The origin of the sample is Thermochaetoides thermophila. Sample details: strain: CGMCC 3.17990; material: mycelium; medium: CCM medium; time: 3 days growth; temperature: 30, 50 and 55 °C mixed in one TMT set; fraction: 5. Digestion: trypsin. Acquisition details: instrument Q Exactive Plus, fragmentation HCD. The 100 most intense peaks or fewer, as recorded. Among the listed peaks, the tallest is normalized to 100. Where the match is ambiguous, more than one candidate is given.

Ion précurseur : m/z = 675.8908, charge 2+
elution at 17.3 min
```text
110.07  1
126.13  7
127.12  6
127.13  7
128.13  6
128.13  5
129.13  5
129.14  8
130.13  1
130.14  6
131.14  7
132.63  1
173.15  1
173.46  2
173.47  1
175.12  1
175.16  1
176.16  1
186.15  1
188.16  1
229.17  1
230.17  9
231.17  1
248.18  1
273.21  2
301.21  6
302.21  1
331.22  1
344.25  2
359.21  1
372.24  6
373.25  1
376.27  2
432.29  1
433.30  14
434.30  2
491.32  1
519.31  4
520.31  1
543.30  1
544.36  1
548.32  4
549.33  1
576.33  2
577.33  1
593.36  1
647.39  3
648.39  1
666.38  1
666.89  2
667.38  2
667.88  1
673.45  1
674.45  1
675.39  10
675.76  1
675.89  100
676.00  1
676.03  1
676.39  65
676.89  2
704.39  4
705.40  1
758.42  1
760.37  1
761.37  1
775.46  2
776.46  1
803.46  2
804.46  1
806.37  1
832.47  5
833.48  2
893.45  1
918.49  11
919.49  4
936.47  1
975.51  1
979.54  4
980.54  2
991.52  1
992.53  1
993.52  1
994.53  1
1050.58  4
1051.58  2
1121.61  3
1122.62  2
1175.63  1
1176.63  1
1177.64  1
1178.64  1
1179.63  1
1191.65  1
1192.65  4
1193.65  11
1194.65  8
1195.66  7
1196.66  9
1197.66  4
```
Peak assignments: 376.27 y(1) +K[+229.1629], 433.30 y(2) +G, 548.32 y(3) +D, 647.39 y(4) +V, 775.46 y(5) +Q, 832.47 y(6) +G, 979.54 y(7) +F, 1050.58 y(8) +A, 301.21 b(1) +[+229.1629]-A, 372.24 b(2) +A, 519.31 b(3) +F, 576.33 b(4) +G, 704.39 b(5) +Q, 803.46 b(6) +V, 918.49 b(7) +D, 975.51 b(8) +G, 758.42 y(5)-NH3, 273.21 a(1), 344.25 a(2), 491.32 a(3), 676.39 a(5), 666.89 p-H2O²⁺, 667.38 p-NH3²⁺, 675.89 p²⁺, 230.17 cleaved tag, 126.13 reporter ion, 127.12 reporter ion, 127.13 reporter ion, 128.13 reporter ion, 128.13 reporter ion, 129.13 reporter ion, 129.14 reporter ion, 130.13 reporter ion, 130.14 reporter ion, 131.14 reporter ion, 231.17 cleaved tag isotope, 302.21 b(1) isotope, 373.25 b(2) isotope, 434.30 y(2) isotope, 520.31 b(3) isotope, 549.33 y(3) isotope, 577.33 b(4) isotope, 648.39 y(4) isotope, 667.88 p-NH3²⁺ isotope, 705.40 b(5) isotope, 776.46 y(5) isotope, 804.46 b(6) isotope, 833.48 y(6) isotope, 919.49 b(7) isotope, 980.54 y(7) isotope, 1051.58 y(8) isotope
Assignment: [+229.1629]-AAFGQVDGK[+229.1629] - 99%
Matched intensity: 81%; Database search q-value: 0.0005; Species: Chaetomium thermophilum; Order not shown by the fragments: none